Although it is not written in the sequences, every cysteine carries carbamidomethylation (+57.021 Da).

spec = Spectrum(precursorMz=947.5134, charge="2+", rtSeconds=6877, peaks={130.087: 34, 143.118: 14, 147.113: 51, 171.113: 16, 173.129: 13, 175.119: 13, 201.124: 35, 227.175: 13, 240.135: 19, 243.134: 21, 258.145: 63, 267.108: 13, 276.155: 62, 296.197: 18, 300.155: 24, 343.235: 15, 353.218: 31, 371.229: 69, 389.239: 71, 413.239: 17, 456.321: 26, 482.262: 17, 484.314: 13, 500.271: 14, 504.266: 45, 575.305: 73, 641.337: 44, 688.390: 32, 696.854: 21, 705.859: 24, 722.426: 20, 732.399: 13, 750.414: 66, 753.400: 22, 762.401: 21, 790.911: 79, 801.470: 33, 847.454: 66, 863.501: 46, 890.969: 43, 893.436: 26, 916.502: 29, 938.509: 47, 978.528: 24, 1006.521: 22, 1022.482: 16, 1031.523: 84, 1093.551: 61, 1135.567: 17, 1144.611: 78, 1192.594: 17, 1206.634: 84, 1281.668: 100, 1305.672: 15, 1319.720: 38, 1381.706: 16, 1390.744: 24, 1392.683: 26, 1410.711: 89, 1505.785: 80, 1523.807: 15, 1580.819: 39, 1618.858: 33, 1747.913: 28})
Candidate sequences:
- LSIGIEHIDDIIADLEK (secure)
Elemental formula: C84H140N20O29
Monoisotopic mass: 1893.0095 Da
Mass error: +1.4 ppm
Matched intensity: 89%
Bonds covered: 16 of 16
Order not shown by the fragments: none
Fragment matches: 130.087 (y1-NH3), 143.118 (int(IG-CO)), 147.113 (y1), 171.113 (int(IG)), 173.129 (a2), 201.124 (b2), 227.175 (int(II)), 243.134 (int(IE)), 258.145 (y2-H2O), 267.108 (int(EH)), 276.155 (y2), 296.197 (b3-H2O), 300.155 (int(GIE)), 343.235 (a4), 353.218 (b4-H2O), 371.229 (b4), 389.239 (y3), 413.239 (int(IGIE)), 456.321 (a5), 484.314 (b5), 504.266 (y4), 575.305 (y5), 641.337 (y11²⁺), 688.390 (y6), 696.854 (y12-H2O²⁺), 705.859 (y12²⁺), 732.399 (b7-H2O), 750.414 (b7), 753.400 (b14²⁺), 762.401 (y13²⁺), 790.911 (y14²⁺), 801.470 (y7), 847.454 (y15²⁺), 863.501 (b8), 890.969 (y16²⁺), 916.502 (y8), 938.509 (precursor-H2O²⁺), 978.528 (b9), 1031.523 (y9), 1093.551 (b10), 1144.611 (y10), 1206.634 (b11), 1281.668 (y11), 1319.720 (b12), 1410.711 (y12), 1505.785 (b14), 1523.807 (y13), 1580.819 (y14), 1618.858 (b15), 1747.913 (b16)

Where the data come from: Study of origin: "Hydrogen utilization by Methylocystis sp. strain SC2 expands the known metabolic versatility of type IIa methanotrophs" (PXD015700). The sample was prepared from Methylocystis hydrogenophila. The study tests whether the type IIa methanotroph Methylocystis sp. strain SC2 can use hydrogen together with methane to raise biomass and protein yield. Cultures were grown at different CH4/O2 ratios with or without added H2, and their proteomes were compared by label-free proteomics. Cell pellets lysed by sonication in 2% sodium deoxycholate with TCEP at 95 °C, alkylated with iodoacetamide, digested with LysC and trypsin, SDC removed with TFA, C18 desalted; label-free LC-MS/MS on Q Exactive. Sample details: strain: SC2; material: cells. enzyme=trypsin. The instrument was Q Exactive.